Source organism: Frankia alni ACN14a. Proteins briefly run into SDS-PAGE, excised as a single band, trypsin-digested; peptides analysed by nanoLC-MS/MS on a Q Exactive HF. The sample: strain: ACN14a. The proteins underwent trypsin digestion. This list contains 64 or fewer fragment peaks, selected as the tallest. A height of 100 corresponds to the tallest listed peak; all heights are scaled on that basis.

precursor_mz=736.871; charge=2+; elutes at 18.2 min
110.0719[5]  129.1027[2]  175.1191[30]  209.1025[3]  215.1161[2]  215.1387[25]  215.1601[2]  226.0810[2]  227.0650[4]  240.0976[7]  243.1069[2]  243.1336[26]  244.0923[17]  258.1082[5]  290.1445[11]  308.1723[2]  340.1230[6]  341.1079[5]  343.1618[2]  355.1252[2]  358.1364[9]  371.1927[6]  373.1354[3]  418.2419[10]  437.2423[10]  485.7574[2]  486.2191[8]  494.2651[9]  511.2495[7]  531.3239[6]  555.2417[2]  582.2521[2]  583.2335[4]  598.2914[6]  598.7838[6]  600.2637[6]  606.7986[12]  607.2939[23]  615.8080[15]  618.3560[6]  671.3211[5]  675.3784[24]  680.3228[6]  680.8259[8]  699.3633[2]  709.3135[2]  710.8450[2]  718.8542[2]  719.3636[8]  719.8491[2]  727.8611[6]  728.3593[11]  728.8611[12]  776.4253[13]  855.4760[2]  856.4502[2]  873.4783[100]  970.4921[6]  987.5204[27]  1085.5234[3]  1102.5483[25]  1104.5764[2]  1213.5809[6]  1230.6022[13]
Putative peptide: LEQDNPTGSIKDR - 0.99
Mods: none | Chemical formula: C60H101N19O24 | Calculated monoisotopic mass: 1471.7267 Da | Explained intensity: 87%
Peak annotations: y(1) (175.12), a(2) (215.14), internal-EQ-H2O (240.10), b(2) (243.13), internal-QD (244.09), internal-EQ (258.11), y(2) (290.14), internal-PTGS (343.16), internal-EQD-H2O (355.13), internal-QDN (358.14), b(3) (371.19), internal-EQD (373.14), y(3) (418.24), y(8)^2 (437.24), b(4) (486.22), y(9)^2 (494.27), y(4) (531.32), b(5)-H2O (582.25), b(5)-NH3 (583.23), b(5) (600.26), y(11)-H2O^2 (606.80), y(11)-NH3^2 (607.29), y(11)^2 (615.81), y(5) (618.36), y(12)-H2O^2 (671.32), y(6) (675.38), y(12)^2 (680.32), y(12)^2 13C (680.83), parent-H2O^2 (727.86), parent-NH3^2 (728.36), parent-NH3^2 13C (728.86), y(7) (776.43), y(8)-H2O (855.48), y(8)-NH3 (856.45), y(8) (873.48), y(9)-NH3 (970.49), y(9) (987.52), y(10)-NH3 (1085.52), y(10) (1102.55), y(11)-NH3 (1213.58), y(11) (1230.60)